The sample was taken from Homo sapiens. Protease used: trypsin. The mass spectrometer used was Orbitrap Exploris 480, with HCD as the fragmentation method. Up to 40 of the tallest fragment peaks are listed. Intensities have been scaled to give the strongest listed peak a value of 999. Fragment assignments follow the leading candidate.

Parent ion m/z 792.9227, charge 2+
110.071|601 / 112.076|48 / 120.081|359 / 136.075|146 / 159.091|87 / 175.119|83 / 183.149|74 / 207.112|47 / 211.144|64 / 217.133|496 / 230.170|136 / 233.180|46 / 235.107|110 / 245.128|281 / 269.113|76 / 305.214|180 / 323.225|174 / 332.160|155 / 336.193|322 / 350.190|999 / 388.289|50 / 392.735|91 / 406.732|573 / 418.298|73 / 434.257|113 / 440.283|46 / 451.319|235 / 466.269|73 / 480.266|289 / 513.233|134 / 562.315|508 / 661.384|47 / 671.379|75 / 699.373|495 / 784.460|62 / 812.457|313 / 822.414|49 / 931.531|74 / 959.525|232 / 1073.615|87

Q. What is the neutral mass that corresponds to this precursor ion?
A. 1583.831 Da. Working: subtract the proton mass 1.00728 from the m/z, then multiply by 2.

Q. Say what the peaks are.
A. 269.113: y(2) +SY, 513.233: y(4) +PF, 434.257: b(1) +[TMTpro]-E, 562.315: b(2) +Q, 699.373: b(3) +H, 812.457: b(4) +L, 959.525: b(5) +F, 480.266: b(5)^2, 671.379: a(3), 784.460: a(4), 931.531: a(5), 183.149: LP-CO internal, 207.112: FS-CO internal, 211.144: LP internal, 217.133: PF-CO internal, 235.107: FS internal, 245.128: PF internal, 332.160: PFS internal, 110.071: immonium H, 120.081: immonium F, 136.075: immonium Y, 305.214: intact tag

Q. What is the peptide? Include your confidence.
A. [TMTpro]-EQHLFLPFSY, probability 99%

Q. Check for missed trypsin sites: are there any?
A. None.

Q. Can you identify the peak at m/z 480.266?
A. The peak at m/z 480.266 is b(5)^2: the first 5 residues (EQHLF), charge 2+.

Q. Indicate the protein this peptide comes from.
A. Apolipoprotein B-100 (APOB, P04114), residues 263 to 272.

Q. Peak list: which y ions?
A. y2 and y4.